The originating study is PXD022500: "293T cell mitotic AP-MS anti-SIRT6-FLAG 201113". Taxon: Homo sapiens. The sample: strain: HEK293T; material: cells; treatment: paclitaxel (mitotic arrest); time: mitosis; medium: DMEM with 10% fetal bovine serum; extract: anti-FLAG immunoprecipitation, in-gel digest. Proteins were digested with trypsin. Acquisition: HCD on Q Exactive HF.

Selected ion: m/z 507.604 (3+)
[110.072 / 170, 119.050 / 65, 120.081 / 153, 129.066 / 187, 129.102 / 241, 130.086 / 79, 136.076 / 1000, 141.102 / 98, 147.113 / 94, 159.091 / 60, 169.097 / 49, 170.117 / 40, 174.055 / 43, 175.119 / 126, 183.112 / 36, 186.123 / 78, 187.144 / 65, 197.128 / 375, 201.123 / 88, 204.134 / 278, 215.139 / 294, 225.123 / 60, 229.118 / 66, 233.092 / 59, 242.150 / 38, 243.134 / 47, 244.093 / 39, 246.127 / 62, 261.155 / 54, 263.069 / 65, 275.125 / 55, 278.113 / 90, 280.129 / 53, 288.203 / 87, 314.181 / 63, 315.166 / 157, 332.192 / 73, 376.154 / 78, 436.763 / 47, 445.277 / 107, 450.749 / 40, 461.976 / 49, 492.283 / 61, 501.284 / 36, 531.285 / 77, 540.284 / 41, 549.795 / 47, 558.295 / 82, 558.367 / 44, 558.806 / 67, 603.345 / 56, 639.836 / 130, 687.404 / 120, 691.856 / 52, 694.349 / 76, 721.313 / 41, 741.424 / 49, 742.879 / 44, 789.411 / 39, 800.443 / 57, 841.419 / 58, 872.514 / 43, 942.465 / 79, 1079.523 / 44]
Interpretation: EIYNEK[Carbamidomethyl]ELLQGK (confidence 0.90)
From protein: Eukaryotic translation initiation factor 3 subunit E (EIF3E, P60228)
Precursor neutral mass: 1519.790 Da
Explained peaks:
y1-H2O 129.10
y1-NH3 130.09
Imm-Y 136.08
y1 147.11
y2-H2O 186.12
y2 204.13
a2 215.14
b2-H2O 225.12
LQ internal 242.15
b2 243.13
NE internal 244.09
YN internal 278.11
y3-H2O 314.18
y3-NH3 315.17
y3 332.19
y7++ 436.76
y4 445.28
y8-H2O++ 492.28
y8++ 501.28
y9-NH3++ 549.80
y5 558.37
y10++ 639.84
y6 687.40
y7 872.51